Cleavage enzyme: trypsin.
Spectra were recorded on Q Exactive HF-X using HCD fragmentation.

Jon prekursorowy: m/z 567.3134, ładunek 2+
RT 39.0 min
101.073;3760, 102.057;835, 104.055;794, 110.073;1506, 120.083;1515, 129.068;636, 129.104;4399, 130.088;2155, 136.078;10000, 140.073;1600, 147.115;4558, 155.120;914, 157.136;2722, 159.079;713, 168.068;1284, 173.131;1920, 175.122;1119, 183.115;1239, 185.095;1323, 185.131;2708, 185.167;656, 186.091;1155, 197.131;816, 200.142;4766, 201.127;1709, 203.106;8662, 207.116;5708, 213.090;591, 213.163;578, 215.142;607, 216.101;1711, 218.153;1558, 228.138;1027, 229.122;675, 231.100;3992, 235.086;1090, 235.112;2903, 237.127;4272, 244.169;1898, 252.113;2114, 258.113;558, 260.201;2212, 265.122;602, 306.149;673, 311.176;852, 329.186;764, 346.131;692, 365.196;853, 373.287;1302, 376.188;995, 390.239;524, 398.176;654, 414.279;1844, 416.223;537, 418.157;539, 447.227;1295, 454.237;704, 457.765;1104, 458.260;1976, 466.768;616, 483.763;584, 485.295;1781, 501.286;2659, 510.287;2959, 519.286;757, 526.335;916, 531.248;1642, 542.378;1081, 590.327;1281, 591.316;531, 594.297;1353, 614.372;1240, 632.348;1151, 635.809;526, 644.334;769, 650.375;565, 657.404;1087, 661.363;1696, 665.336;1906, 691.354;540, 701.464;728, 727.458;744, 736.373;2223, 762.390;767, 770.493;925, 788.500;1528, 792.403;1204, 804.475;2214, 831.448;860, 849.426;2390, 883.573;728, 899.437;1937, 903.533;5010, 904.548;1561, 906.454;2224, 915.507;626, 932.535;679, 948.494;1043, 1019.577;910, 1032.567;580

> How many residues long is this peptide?
10 amino acid residues.

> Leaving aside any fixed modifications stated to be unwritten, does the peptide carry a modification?
None.

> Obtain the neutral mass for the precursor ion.
Applying (m/z − 1.00728) × 2 yields 1132.612 Da.

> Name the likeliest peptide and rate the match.
TEDSTNIIIK, firm, 99%

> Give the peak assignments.
203.11	a2
903.53	y8
147.12	y1
129.10	y1-H2O
231.10	b2
260.20	y2
130.09	y1-NH3
788.50	y7
373.29	y3
770.49	y7-H2O
102.06	imm. E
701.46	y6
346.13	b3
213.09	b2-H2O
1032.57	y9